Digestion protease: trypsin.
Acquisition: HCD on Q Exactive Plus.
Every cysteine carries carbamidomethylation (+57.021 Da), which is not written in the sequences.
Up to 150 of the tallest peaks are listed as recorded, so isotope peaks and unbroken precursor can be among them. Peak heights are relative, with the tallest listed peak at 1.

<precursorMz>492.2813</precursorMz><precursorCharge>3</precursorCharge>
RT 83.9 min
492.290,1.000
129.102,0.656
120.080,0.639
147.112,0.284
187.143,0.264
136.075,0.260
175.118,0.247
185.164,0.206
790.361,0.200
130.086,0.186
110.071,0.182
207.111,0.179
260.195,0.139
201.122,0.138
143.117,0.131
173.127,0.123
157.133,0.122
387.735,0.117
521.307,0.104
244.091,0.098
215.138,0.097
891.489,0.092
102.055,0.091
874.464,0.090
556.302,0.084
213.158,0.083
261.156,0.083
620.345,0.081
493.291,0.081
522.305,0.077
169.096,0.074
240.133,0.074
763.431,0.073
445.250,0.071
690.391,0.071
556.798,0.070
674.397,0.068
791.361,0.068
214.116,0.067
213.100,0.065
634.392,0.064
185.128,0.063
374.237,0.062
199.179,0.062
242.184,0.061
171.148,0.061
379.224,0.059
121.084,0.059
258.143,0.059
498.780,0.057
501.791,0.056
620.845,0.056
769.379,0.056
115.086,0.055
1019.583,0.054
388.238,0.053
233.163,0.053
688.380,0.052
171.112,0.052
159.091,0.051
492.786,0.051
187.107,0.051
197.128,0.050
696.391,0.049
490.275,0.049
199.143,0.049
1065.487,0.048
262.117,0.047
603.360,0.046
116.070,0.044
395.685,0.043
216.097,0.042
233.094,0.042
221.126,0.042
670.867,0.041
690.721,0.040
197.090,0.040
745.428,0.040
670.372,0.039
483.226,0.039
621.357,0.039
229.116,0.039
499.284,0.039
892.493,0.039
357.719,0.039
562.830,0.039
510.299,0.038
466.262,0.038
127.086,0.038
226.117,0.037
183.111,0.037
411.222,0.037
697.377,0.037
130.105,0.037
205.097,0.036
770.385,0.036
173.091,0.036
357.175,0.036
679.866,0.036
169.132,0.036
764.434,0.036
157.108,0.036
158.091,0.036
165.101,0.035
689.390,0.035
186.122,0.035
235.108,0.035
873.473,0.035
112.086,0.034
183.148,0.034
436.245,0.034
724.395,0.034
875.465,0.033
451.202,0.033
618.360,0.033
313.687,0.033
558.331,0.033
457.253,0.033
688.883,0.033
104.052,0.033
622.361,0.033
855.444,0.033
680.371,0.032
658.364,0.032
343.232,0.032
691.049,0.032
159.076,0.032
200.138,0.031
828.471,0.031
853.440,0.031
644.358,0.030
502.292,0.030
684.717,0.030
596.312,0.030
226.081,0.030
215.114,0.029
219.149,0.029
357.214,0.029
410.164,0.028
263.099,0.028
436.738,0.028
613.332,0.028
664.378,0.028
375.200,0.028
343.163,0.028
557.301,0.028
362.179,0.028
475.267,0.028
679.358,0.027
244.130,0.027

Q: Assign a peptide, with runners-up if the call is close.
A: VNELKQELFNLK
How sure: 99%

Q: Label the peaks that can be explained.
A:
| m/z | ion |
|---|---|
| 129.10 | y1-H2O |
| 120.08 | F immonium |
| 147.11 | y1 |
| 130.09 | y1-NH3 |
| 260.20 | y2 |
| 521.31 | y4 |
| 891.49 | y7 |
| 102.06 | E immonium |
| 874.46 | y7-NH3 |
| 261.16 | y4++ |
| 763.43 | y6 |
| 214.12 | b2 |
| 634.39 | y5 |
| 374.24 | y3 |
| 242.18 | y2-H2O |
| 121.08 | F immonium iso1 |
| 1019.58 | y8 |
| 688.38 | y11++ |
| 197.09 | b2-NH3 |
| 499.28 | ELKQ internal |
| 892.49 | y7 iso1 |
| 510.30 | y8++ |
| 130.11 | y1-H2O iso1 |
| 357.18 | NEL internal |
| 679.87 | y11-NH3++ |
| 764.43 | y6 iso1 |
| 689.39 | y11++ iso2 |
| 186.12 | a2 |
| 873.47 | y7-H2O |
| 875.47 | y7-NH3 iso1 |
| 688.88 | y11++ iso1 |
| 680.37 | y11-NH3++ iso1 |
| 357.21 | y3-NH3 |
| 375.20 | LFN internal |
| 343.16 | b3 |

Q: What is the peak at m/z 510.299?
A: Ion: y8++. m/z: 510.299. Corresponds to the last 8 residues (KQELFNLK), charge 2+.

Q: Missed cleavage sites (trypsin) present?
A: Total missed: 1 (after K5).

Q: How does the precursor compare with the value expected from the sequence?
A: Since the calculated m/z is 492.2803, the error works out to +2.0 ppm.

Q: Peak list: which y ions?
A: y1, y2, y3, y4, y5, y6, y7, y8 and y11.